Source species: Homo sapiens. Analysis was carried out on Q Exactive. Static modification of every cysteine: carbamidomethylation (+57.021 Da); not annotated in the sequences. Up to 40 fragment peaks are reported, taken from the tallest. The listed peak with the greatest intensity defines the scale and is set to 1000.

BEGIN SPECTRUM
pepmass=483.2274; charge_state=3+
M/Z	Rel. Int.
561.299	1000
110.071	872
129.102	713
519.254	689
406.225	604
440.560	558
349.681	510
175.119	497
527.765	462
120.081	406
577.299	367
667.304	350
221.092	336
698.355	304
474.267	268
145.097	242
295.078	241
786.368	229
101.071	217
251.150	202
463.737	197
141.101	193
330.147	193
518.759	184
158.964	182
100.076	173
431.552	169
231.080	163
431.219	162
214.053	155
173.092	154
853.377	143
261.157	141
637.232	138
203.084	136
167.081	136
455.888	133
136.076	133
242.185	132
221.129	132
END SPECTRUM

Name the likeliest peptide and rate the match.
M(ox)M(ox)VQDLHSALDR
Confidence: 99%

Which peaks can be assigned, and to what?
101.07 (Imm-Q) | 110.07 (Imm-H) | 175.12 (y1) | 231.08 (b2-CH4SO) | 251.15 (int. LH) | 295.08 (b2) | 330.15 (b3-CH4SO) | 349.68 (y6 2+) | 406.23 (y7 2+) | 463.74 (y8 2+) | 474.27 (y4) | 518.76 (y9-H2O 2+) | 519.25 (y9-NH3 2+) | 527.77 (y9 2+) | 561.30 (y5) | 577.30 (y10 2+) | 637.23 (b5) | 698.36 (y6)

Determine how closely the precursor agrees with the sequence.
The calculated m/z comes out at 483.2271, for an error of +0.6 ppm.

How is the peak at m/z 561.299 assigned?
The ion observed at m/z 561.299 is y5. It represents the last 5 residues (SALDR), charge 1+.

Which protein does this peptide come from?
Phosphatidylinositol 4-kinase alpha (PI4KA, P42356), residues 1172 to 1183.

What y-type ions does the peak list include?
y1, y4, y5, y6, y7, y8, y9 and y10.